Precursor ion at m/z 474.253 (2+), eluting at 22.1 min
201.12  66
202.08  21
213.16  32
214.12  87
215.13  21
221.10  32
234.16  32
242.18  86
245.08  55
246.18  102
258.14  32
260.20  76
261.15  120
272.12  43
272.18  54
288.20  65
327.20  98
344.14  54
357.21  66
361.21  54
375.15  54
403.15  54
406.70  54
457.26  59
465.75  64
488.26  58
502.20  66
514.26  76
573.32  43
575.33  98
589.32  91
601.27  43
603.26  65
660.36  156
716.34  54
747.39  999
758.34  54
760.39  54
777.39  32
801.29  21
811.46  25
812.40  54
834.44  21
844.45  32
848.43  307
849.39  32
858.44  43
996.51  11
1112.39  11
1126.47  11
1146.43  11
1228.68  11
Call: VTSADEVVK (very high, 99%)
Chemical formula: C40H70N10O16; Calculated monoisotopic mass: 946.4971 Da; Cleavages seen: 6 of 8; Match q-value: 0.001; Measured neutral mass: 946.491 Da
Matched peaks: 747.39 = y7+ | 848.43 = y8+ | 660.36 = y6+ | 246.18 = y2+ | 589.32 = y5+ | 603.26 = b6+ | 465.75 = prec-NH3++ | 403.15 = internal SADE | 375.15 = internal TSAD

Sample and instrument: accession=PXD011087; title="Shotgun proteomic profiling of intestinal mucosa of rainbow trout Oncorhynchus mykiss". Sampled organism(s): Oncorhynchus mykiss. Sample conditions: material: posterior intestinal mucosa; treatment: Yersinia ruckeri biotype 2 (A7959-11) bath exposure; time: 3 days post exposure; extract: FASP tryptic digest. Proteolytic enzyme: trypsin. Instrument = TripleTOF 5600.